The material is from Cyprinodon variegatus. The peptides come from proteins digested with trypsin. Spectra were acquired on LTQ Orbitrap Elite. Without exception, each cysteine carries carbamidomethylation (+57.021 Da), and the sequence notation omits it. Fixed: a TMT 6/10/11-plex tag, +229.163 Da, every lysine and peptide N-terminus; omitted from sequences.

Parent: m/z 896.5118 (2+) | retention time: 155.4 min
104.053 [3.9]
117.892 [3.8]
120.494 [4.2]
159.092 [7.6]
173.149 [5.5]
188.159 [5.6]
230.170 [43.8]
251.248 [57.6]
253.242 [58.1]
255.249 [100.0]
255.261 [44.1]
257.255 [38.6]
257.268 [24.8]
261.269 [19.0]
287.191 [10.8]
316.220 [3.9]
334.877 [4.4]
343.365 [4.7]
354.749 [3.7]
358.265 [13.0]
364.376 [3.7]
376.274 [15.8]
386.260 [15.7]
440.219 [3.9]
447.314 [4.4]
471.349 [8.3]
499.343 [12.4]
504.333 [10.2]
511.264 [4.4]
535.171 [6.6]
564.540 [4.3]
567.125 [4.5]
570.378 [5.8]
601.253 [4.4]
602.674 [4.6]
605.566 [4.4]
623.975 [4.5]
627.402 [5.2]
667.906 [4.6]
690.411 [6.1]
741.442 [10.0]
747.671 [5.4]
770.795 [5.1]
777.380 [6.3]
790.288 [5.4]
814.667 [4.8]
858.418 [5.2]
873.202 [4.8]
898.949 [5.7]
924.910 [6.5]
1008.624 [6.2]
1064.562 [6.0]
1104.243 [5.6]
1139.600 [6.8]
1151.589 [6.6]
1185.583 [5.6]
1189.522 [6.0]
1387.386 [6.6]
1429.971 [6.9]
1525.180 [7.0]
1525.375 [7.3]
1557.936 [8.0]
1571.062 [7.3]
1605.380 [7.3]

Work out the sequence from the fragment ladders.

At charge 2+, a precursor m/z of 896.5118 gives a neutral mass of 1791.009 Da.

With water plus a proton (19.018) as the starting point, the y ladder from the C-terminus reads:
y1 376.274: +357.256 = K(+229.16)
y2 447.314: +71.040 = A
y3 504.333: +57.019 = G
y4 690.411: +186.078 = W
Remainder from the last y ion to MH+: 1101.61 = a stretch that the mass alone does not identify

The b ions, taken from the N-terminus, build up from a proton (1.007):
b1 287.191: +286.184 = G with the terminal +229.16
b2 386.260: +99.069 = V
b3 499.343: +113.083 = L/I
b4 570.378: +71.035 = A
b5 627.402: +57.024 = G
b6 741.442: +114.040 = N

The complement of y 690.411 lies 361.17 from b 741.442: a stretch that the mass alone does not identify

So far the sequence reads GVLAGN(361.17 Da)WGAK, with masses in place of the unread parts. L = Leu or Ile.

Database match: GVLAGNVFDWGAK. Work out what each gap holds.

361.17: VFD, 361.164 by calculation
The peptide's calculated mass is 1791.008 Da.

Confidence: high, 99%
Marked peaks: y1+ at 376.274; y2+ at 447.314; y3+ at 504.333; y4+ at 690.411; b1+ at 287.191; b2+ at 386.260; b3+ at 499.343; b4+ at 570.378; b5+ at 627.402; b6+ at 741.442; a2+ at 358.265; a3+ at 471.349; imm(W) at 159.092; tag ion at 230.170